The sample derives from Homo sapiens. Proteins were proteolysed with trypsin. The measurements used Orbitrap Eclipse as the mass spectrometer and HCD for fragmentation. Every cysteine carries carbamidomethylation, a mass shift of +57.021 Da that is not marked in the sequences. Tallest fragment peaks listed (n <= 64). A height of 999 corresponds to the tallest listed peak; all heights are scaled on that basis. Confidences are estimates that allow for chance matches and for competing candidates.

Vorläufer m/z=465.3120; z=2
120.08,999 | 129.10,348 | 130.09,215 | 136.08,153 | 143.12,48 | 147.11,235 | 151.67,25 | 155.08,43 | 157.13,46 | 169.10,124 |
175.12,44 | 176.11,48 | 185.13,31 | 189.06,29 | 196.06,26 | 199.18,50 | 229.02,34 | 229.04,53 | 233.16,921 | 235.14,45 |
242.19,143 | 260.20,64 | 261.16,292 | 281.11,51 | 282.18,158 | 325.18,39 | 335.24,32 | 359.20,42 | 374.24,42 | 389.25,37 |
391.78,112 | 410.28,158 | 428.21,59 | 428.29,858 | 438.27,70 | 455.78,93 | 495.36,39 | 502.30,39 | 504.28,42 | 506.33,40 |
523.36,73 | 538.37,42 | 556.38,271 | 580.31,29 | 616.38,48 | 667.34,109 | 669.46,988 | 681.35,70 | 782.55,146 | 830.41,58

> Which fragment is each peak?
- 120.08: imm(F)
- 129.10: y1-H2O
- 130.09: y1-NH3
- 147.11: y1
- 157.13: internal AI-CO
- 169.10: internal PA
- 185.13: internal AI
- 233.16: a2
- 242.19: y2-H2O
- 260.20: y2
- 261.16: b2
- 282.18: internal PAI
- 335.24: y6^2+
- 374.24: b3
- 391.78: y7^2+
- 410.28: y4-H2O
- 428.29: y4
- 556.38: y5
- 669.46: y6
- 782.55: y7

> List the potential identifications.
FILKPAIK (very strong)